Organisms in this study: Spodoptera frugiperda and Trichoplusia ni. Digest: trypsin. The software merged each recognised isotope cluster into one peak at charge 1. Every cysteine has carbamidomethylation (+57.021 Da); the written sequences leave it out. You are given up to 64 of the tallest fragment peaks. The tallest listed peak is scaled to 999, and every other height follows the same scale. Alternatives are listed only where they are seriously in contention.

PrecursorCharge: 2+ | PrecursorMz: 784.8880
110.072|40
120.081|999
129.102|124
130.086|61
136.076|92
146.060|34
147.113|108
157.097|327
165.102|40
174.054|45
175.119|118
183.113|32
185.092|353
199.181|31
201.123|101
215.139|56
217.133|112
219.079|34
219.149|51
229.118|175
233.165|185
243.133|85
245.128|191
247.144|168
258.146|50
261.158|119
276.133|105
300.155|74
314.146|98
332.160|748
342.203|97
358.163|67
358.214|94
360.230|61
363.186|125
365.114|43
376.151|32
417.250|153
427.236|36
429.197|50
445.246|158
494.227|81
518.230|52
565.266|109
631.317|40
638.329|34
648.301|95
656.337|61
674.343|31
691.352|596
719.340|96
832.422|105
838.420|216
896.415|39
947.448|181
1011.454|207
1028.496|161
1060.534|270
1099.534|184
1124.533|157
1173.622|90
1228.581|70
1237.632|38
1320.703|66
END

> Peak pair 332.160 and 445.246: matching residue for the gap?
Observed difference: 113.086. Matching residue: leucine or isoleucine (L/I). Residue mass: 113.084.

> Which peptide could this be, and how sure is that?
SPFIIDLAM(ox)AMSEK
Confidence: 99%

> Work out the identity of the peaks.
147.11 is y1, 363.19 is y3, 494.23 is y4, 565.27 is y5, 896.42 is y8, 1011.45 is y9, 1124.53 is y10, 1237.63 is y11, 185.09 is b2, 332.16 is b3, 445.25 is b4, 129.10 is y1-H2O, 130.09 is y1-NH3, 258.15 is y2-H2O, 648.30 is y6-CH4SO, 719.34 is y7-CH4SO, 832.42 is y8-CH4SO, 947.45 is y9-CH4SO, 1060.53 is y10-CH4SO, 1173.62 is y11-CH4SO, 314.15 is b3-H2O, 427.24 is b4-H2O, 157.10 is a2, 417.25 is a4, 201.12 is int(ID-CO), 217.13 is int(PF-CO), 219.08 is int(AM(ox)), 229.12 is int(ID), 233.17 is int(FI-CO), 245.13 is int(PF), 261.16 is int(FI), 300.16 is int(DLA), 342.20 is int(IID), 358.21 is int(PFI), 120.08 is immonium F

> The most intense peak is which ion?
That peak, m/z 120.081, is immonium F: the immonium ion of phenylalanine.

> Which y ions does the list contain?
y1, y3, y4, y5, y8, y9, y10 and y11.

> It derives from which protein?
Fanconi anemia group I protein homolog isoform X1 (LOC118264521, A0A9R0F3L4, Spodoptera frugiperda), residues 309 to 322 (shared; other genes: 1).

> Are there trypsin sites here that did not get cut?
No missed sites.